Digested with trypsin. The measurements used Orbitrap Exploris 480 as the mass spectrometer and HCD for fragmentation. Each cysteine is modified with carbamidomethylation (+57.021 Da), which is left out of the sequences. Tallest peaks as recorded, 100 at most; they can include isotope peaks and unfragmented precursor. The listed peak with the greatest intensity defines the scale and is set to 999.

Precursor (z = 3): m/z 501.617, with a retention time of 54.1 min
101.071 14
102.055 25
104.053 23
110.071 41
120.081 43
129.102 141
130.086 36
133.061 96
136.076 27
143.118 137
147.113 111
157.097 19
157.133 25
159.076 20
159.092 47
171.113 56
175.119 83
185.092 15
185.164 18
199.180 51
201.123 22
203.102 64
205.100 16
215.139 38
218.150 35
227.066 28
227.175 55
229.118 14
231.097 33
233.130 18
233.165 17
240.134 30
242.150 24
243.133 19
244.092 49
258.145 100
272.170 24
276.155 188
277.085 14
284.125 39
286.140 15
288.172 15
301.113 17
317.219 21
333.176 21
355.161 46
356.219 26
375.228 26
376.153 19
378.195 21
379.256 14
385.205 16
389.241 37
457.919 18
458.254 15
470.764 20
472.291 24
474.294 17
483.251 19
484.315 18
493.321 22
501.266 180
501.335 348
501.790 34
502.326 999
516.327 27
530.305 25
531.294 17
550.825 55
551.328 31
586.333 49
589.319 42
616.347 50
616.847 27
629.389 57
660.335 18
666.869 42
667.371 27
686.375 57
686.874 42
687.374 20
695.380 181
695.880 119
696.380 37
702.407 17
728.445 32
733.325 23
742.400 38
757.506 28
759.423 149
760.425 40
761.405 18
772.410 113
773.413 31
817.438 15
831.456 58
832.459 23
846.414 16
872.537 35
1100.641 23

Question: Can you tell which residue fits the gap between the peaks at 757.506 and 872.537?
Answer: Gap 115.031: aspartate (D), residue mass 115.027.

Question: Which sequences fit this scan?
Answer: IGTMDLDKLNVKR
Estimated confidence: 0.99

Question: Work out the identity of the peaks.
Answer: 175.119 y_1, 516.327 y_4, 757.506 y_6, 379.256 y_6^2, 872.537 y_7, 1100.641 y_9, 550.825 y_9^2, 616.347 y_10^2, 666.869 y_11^2, 695.380 y_12^2, 171.113 b_2, 686.375 y_12-18^2, 143.118 a_2, 104.053 Imm-M, 551.328 y_9^2 13C, 616.847 y_10^2 13C, 667.371 y_11^2 13C, 686.874 y_12-18^2 13C, 687.374 y_12-18^2 13C2, 695.880 y_12^2 13C, 696.380 y_12^2 13C2

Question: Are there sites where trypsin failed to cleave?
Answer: The count is 2, after K8 and K12.